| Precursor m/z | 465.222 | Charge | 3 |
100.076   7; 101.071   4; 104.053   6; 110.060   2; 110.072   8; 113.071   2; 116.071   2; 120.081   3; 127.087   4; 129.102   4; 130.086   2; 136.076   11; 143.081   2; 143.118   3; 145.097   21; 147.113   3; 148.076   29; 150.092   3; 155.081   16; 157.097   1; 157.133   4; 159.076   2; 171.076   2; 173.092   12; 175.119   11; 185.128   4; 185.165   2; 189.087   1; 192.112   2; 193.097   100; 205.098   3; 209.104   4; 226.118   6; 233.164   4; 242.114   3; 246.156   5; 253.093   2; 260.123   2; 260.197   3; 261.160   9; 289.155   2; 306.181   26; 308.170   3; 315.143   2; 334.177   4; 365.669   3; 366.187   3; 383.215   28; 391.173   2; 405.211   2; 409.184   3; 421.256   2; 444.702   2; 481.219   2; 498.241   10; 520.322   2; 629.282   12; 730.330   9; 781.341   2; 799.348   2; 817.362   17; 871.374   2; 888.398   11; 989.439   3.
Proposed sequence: (+57.02)-YLATASTMDHAR [moderate, 75%]; other [very weak, 25%]
Observed mass: 1392.644 Da
Annotated peaks: immonium M 104.053; immonium H 110.072; immonium Y 136.076; internal-AT-CO 145.097; internal-AT-H2O 155.081; internal-LA-CO 157.133; internal-AS 159.076; internal-ST-H2O 171.076; internal-AT 173.092; y1 175.119; internal-LA 185.128; internal-ST 189.087; y3²⁺ 192.112; a1 193.097; internal-HA 209.104; internal-TAS-H2O 242.114; y2 246.156; internal-DH 253.093; internal-TAS 260.123; a2 306.181; y5²⁺ 315.143; b2 334.177; y6²⁺ 365.669; y3-NH3 366.187; y3 383.215; b3 405.211; y7²⁺ 409.184; y8²⁺ 444.702; y4-NH3 481.219; y4 498.241; y5 629.282; y6 730.330; y7-H2O 799.348; y7 817.362; y8-NH3 871.374; y8 888.398; y9 989.439

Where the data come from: The sample is from Mus musculus. The sample: strain: C57BL/6J; material: hippocampus; time: 7 days after status epilepticus induction. The digesting enzyme was trypsin. MS instrument: Q Exactive.